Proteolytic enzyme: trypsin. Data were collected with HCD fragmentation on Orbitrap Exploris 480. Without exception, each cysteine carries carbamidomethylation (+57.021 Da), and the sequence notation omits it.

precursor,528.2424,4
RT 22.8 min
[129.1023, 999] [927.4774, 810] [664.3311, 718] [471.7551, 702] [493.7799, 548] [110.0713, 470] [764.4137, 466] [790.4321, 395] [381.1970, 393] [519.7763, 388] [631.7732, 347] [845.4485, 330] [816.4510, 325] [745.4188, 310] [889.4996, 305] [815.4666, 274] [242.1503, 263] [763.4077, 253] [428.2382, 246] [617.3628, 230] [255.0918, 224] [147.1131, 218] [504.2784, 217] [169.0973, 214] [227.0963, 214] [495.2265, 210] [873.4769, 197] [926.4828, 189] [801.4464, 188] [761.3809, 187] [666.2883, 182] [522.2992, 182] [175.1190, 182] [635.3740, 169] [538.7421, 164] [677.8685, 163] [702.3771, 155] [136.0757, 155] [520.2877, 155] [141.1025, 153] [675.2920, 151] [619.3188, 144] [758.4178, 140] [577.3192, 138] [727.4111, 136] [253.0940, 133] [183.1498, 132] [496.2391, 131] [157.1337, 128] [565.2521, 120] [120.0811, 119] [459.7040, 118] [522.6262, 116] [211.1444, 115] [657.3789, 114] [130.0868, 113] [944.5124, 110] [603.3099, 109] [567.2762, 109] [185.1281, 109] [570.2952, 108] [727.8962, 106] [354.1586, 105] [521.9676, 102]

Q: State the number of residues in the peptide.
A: Residue count: 21.

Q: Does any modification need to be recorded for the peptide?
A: None to report.

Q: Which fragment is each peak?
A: imm(H) (110.07), imm(F) (120.08), y1-18 (129.10), y1-17 (130.09), y1 (147.11), b2 (253.09), y7^2 (381.20), b9^2 (459.70), b10^2 (495.23), y4 (496.24), b11^2 (538.74), b12-18^2 (565.25), y5 (567.28), b13^2 (631.77), y6 (664.33), b14-18^2 (666.29), b14^2 (675.29), y7 (761.38)

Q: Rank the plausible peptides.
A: HDAGGIHTEASADSPPAFSDK (confidence 99%)

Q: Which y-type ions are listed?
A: y1, y4, y5, y6 and y7.

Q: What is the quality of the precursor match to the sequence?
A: Since the calculated m/z is 528.2423, the error works out to +0.3 ppm.

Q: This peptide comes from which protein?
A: Tyrosine-protein phosphatase non-receptor type 12 (Ptpn12, P35831), residues 721 to 741.